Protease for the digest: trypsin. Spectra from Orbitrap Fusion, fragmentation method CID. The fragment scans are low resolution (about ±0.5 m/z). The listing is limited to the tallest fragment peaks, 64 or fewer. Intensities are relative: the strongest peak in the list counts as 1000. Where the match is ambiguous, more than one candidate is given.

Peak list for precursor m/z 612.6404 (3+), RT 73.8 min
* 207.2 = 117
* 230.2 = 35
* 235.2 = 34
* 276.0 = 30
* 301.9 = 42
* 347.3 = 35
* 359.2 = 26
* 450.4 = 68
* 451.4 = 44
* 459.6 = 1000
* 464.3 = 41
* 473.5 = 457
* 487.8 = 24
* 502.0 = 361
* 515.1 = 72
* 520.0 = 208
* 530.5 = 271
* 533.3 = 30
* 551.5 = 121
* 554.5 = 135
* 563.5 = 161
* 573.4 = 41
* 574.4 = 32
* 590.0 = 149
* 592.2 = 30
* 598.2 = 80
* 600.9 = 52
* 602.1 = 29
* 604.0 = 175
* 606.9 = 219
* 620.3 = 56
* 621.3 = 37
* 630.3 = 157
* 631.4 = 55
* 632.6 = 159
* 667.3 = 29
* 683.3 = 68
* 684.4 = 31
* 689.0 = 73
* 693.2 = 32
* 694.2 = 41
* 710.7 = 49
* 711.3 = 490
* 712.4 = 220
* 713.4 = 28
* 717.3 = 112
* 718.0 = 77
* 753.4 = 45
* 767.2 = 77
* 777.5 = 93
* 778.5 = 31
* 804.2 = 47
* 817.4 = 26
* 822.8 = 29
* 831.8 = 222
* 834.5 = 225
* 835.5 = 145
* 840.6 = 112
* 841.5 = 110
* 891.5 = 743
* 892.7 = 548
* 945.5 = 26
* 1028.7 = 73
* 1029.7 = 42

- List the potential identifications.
  [+229.1629]-YGTC[+57.0215]PHGGFGLGVER
Certainty: 0.99

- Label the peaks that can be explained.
  b2 at 450.4 | b6^2+ at 473.5 | b7^2+ at 502.0 | b8^2+ at 530.5 | b3-H2O at 533.3 | y11-H2O^2+ at 554.5 | y11^2+ at 563.5 | y5 at 573.4 | b9^2+ at 604.0 | parent-H2O^3+ at 606.9 | y6 at 630.3 | y6 isotope at 631.4 | b10^2+ at 632.6 | a4 at 683.3 | b11^2+ at 689.0 | b4 at 711.3 | b4 isotope at 712.4 | b12^2+ at 717.3 | y7 at 777.5 | y7 isotope at 778.5 | y8-NH3 at 817.4 | b14^2+ at 831.8 | y8 at 834.5 | y8 isotope at 835.5 | y9 at 891.5 | b6 at 945.5 | y10 at 1028.7 | y10 isotope at 1029.7